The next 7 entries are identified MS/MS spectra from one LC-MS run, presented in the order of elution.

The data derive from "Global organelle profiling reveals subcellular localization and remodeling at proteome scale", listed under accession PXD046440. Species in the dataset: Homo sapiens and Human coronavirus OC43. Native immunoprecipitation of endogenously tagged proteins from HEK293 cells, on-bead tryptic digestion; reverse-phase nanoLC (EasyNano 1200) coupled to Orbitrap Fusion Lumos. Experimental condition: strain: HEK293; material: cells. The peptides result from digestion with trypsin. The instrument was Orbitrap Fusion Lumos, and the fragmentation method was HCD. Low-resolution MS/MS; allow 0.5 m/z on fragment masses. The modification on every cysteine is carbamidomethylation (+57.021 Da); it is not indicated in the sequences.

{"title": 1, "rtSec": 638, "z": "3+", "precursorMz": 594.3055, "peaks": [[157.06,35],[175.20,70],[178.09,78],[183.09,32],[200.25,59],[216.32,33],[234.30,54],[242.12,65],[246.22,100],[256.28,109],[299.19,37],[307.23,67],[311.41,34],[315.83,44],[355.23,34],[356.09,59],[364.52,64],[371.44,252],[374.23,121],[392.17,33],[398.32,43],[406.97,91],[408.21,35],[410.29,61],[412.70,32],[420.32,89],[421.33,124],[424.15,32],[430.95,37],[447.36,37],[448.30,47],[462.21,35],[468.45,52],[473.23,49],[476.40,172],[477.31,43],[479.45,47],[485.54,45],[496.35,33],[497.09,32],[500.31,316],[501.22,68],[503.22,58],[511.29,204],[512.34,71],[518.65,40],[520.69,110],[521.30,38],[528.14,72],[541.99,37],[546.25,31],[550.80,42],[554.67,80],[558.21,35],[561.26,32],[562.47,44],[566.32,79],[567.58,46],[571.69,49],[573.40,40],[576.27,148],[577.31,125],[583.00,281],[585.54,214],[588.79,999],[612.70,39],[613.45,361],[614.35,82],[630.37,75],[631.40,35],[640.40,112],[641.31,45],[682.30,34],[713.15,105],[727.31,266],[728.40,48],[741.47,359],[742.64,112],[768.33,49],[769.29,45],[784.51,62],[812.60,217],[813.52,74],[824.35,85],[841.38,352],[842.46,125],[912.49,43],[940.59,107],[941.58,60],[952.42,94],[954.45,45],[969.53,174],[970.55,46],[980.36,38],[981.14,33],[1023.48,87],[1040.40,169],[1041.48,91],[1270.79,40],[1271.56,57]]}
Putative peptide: RITELQAQNSEHQAR - 0.99
PTMs: none; Monoisotopic mass: 1779.8976 Da
Fragment matches:
175.20: y1
246.22: y2
374.23: y3
511.29: y4
256.28: y4(2+)
640.40: y5
727.31: y6
841.38: y7
421.33: y7(2+)
969.53: y8
1040.40: y9
520.69: y9(2+)
500.31: b4
613.45: b5
741.47: b6
371.44: b6(2+)
812.60: b7
406.97: b7(2+)
940.59: b8
1270.79: b11
952.42: y8-NH3
476.40: y8-H2O(2+)
1023.48: y9-NH3
588.79: precursor-H2O(3+)
501.22: b4 isotope
512.34: y4 isotope
614.35: b5 isotope
728.40: y6 isotope
742.64: b6 isotope
813.52: b7 isotope
842.46: y7 isotope
941.58: b8 isotope
970.55: y8 isotope
1041.48: y9 isotope

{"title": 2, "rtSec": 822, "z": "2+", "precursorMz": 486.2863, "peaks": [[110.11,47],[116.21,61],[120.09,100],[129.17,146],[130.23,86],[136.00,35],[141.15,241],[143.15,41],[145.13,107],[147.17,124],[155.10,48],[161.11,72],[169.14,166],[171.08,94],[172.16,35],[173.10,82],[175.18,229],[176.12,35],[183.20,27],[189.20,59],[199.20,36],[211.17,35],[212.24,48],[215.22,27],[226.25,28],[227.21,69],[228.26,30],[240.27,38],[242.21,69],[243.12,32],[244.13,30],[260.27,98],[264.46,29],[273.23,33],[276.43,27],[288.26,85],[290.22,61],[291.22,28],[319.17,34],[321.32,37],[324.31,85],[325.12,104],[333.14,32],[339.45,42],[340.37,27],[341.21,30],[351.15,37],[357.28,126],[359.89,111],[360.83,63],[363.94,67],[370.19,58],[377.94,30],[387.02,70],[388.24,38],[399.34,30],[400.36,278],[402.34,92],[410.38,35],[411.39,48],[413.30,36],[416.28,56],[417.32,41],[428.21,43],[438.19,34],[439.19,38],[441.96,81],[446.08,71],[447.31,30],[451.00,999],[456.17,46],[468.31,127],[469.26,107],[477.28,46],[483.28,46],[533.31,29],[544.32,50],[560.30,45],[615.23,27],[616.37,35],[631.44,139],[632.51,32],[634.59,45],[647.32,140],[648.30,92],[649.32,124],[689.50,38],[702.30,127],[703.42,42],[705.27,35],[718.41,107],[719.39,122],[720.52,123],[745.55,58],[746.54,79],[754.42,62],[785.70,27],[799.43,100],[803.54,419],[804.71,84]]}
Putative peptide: APGGGFKPIK - 0.99
PTMs: none; Monoisotopic mass: 970.5600 Da
Fragment matches:
147.17: y1
260.27: y2
357.28: y3
689.50: y6
746.54: y7
803.54: y8
402.34: y8(2+)
451.00: y9(2+)
169.14: b2
226.25: b3
129.17: y1-H2O
242.21: y2-H2O
141.15: a2
120.09: Imm-F
804.71: y8 isotope

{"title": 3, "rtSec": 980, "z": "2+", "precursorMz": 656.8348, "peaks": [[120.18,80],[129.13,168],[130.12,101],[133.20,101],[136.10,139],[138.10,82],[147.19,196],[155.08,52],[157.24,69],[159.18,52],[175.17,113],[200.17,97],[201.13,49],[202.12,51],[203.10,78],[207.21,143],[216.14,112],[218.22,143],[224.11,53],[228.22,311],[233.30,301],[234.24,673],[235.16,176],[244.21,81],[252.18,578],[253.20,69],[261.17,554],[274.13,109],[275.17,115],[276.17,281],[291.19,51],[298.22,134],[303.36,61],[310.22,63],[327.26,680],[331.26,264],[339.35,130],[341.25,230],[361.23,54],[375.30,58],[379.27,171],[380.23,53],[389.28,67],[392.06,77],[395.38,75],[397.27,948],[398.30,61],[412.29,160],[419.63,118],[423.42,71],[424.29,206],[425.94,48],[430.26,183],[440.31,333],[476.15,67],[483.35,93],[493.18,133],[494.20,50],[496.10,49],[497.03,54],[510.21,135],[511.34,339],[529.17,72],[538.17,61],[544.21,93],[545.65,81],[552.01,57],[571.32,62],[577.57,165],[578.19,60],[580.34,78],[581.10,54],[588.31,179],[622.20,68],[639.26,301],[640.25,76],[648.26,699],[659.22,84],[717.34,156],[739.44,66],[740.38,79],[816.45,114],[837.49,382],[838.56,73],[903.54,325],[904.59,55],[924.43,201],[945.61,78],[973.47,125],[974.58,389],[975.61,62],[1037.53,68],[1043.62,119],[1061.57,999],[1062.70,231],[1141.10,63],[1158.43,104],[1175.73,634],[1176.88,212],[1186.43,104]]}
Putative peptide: HNSASVENVSLR - 0.99
PTMs: none; Monoisotopic mass: 1311.6531 Da
Fragment matches:
175.17: y1
375.30: y3
717.34: y6
816.45: y7
903.54: y8
974.58: y9
1061.57: y10
1175.73: y11
252.18: b2
157.24: y1-H2O
571.32: y5-NH3
1043.62: y10-H2O
224.11: a2
588.31: y5 or y11(2+)
648.26: precursor-H2O(2+)
904.59: y8 isotope
975.61: y9 isotope
1062.70: y10 isotope
1176.88: y11 isotope

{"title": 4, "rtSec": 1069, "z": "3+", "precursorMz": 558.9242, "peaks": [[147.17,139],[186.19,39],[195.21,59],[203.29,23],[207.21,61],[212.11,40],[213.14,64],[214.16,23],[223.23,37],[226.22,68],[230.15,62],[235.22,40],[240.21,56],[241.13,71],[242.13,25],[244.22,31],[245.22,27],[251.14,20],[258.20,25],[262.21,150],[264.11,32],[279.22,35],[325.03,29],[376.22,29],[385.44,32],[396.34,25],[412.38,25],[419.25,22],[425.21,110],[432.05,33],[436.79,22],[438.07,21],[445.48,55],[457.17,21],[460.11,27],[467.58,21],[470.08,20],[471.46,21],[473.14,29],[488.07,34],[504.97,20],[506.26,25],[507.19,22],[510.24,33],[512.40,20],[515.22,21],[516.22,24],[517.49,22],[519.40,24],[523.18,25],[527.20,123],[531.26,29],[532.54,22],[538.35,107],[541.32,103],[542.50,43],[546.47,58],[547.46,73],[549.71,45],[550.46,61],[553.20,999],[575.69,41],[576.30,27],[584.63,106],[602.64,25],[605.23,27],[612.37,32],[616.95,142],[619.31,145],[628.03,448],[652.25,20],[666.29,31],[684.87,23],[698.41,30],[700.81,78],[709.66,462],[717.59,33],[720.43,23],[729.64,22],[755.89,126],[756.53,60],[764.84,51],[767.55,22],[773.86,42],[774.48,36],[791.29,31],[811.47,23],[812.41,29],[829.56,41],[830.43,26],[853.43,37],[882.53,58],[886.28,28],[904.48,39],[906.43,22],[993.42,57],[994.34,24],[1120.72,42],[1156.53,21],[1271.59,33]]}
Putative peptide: QEYSDRETQLYDK - 0.99
PTMs: none; Monoisotopic mass: 1673.7533 Da
Fragment matches:
147.17: y1
262.21: y2
425.21: y3
538.35: y4
767.55: y6
527.20: y8(2+)
584.63: y9(2+)
628.03: y10(2+)
709.66: y11(2+)
258.20: b2
616.95: b10-H2O(2+)
755.89: b12-H2O(2+)
230.15: a2
553.20: precursor-H2O(3+)

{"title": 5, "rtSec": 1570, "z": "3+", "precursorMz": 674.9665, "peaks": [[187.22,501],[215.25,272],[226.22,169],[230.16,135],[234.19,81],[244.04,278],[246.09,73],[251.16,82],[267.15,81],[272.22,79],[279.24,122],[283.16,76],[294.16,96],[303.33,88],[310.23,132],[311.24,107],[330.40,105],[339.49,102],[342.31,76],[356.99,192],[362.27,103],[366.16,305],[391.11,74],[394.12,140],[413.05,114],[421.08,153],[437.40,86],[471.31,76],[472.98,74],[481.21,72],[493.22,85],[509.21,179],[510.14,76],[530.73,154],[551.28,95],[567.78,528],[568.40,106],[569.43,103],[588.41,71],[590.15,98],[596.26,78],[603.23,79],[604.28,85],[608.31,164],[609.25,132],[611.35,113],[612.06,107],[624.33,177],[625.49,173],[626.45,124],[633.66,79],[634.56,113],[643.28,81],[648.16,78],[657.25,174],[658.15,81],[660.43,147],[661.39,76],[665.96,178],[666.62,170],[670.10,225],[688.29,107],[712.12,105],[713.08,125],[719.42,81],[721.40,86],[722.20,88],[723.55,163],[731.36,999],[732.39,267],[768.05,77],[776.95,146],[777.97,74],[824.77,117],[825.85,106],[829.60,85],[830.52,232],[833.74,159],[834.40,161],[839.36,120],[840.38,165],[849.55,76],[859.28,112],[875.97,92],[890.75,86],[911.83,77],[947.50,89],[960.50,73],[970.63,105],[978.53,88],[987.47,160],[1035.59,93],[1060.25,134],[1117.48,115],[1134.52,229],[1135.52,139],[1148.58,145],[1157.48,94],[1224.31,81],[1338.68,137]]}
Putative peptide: ENLNDVDYDDVPSEDRK - 0.99
PTMs: none; Monoisotopic mass: 2021.8814 Da
Fragment matches:
303.33: y2
731.36: y6
366.16: y6(2+)
830.52: y7
1338.68: y11
670.10: y11(2+)
719.42: y12(2+)
776.95: y13(2+)
890.75: y15(2+)
947.50: y16(2+)
244.04: b2
471.31: b4
603.23: y10-H2O(2+)
768.05: y13-H2O(2+)
530.73: y9(2+) or b9-H2O(2+)
732.39: y6 isotope

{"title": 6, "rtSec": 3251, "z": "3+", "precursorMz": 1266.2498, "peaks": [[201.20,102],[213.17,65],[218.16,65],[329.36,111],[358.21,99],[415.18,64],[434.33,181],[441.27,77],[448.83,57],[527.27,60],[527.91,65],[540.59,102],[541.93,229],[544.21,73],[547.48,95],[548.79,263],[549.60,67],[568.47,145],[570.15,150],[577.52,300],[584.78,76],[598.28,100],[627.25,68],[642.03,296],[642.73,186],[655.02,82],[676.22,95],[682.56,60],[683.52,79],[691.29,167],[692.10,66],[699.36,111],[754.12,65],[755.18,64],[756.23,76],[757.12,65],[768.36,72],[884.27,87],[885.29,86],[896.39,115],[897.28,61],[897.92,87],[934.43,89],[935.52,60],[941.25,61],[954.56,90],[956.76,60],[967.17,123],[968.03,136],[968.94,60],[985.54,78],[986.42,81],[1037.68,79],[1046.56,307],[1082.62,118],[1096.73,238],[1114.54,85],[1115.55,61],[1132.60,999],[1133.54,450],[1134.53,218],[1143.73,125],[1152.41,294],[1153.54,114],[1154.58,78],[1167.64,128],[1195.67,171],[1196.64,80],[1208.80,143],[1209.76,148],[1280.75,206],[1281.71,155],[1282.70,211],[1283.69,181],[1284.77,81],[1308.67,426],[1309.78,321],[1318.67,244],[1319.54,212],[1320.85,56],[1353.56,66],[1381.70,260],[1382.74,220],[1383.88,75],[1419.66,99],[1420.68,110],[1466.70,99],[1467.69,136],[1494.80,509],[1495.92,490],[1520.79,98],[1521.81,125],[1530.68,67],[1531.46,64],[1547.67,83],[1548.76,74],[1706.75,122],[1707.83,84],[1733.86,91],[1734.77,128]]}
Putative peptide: ADPGRQESLQAEVIPDPMEGEQTWPTEEELSEAK - 0.99
PTMs: none; Monoisotopic mass: 3795.7421 Da
Fragment matches:
218.16: y2
434.33: y4
547.48: y5
934.43: y8
1132.60: y10
1318.67: y11
1419.66: y12
1547.67: y13
1733.86: y15
1152.41: y20(2+)
1208.80: y21(2+)
954.56: b9
1082.62: b10
541.93: b10(2+)
577.52: b11(2+)
1282.70: b12
642.03: b12(2+)
691.29: b13(2+)
1494.80: b14
1706.75: b16
968.03: b18(2+)
201.20: y2-NH3
1114.54: y10-H2O
1530.68: y13-NH3
1381.70: b13 or b25(2+)
935.52: y8 isotope
1133.54: y10 isotope
1283.69: b12 isotope
1319.54: y11 isotope
1420.68: y12 isotope
1495.92: b14 isotope
1548.76: y13 isotope
1707.83: b16 isotope

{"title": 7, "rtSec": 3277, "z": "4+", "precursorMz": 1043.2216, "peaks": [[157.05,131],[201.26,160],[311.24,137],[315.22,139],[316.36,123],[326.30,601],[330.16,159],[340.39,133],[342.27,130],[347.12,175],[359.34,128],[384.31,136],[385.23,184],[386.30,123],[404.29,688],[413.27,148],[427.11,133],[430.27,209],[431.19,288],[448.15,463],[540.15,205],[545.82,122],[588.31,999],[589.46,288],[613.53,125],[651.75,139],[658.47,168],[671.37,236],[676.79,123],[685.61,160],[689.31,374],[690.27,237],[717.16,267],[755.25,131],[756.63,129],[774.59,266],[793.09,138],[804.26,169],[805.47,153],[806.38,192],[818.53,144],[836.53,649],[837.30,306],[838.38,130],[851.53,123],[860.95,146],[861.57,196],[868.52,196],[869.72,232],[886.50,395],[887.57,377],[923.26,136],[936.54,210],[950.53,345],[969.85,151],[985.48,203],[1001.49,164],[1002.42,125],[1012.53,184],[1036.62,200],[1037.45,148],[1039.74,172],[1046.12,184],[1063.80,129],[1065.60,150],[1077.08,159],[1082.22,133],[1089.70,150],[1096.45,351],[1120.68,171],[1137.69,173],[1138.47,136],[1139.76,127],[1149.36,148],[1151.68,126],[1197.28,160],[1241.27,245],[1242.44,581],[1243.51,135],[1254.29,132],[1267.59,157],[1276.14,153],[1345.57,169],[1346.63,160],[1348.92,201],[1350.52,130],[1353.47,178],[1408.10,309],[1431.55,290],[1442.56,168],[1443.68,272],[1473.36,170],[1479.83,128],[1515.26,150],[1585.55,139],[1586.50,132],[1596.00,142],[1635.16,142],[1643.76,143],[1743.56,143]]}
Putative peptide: QAFTPIDLPCGSADESPAGDRECQTSLETSIFTPSPCK - 0.90
PTMs: only the fixed ones; Monoisotopic mass: 4168.8664 Da
Fragment matches:
404.29: y3
588.31: y5
689.31: y6
836.53: y7
1036.62: y9
1137.69: y10
1241.27: y22(2+)
1442.56: y26(2+)
347.12: b3
448.15: b4
658.47: b6
886.50: b8
671.37: y6-H2O
430.27: b4-H2O
431.19: b4-NH3
868.52: b8-H2O
1443.68: b27-H2O(2+)
589.46: y5 isotope
1037.45: y9 isotope